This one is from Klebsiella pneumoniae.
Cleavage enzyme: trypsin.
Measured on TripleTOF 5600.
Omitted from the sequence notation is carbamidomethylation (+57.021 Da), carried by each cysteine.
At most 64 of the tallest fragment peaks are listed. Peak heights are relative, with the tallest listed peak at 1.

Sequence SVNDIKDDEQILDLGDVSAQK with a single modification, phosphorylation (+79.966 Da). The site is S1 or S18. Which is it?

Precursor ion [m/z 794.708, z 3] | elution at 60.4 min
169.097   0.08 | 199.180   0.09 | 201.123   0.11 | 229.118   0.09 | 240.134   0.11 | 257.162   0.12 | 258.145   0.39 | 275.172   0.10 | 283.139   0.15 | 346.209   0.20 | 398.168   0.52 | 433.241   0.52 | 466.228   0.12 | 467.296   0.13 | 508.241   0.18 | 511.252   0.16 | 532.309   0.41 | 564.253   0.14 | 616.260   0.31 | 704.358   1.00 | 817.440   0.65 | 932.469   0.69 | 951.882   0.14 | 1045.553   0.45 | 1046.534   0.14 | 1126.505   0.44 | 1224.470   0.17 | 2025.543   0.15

S1 fits y7 at 704.358, y8 at 817.440 and y9 at 932.469; the alternative, S18, fails to. Result: site S1, S[Phospho]VNDIKDDEQILDLGDVSAQK.

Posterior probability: 99%
Marked peaks:
704.358: y7
932.469: y9
817.440: y8
433.241: y4
398.168: b4-H3PO4
1045.553: y10
1126.505: b10-H3PO4
532.309: y5
258.145: y2-NH3
346.209: y3
1224.470: b10
511.252: b5-H3PO4
283.139: b3-H3PO4
257.162: y2-H2O
201.123: internal DI-CO
275.172: y2
229.118: internal DI
169.097: b2-H3PO4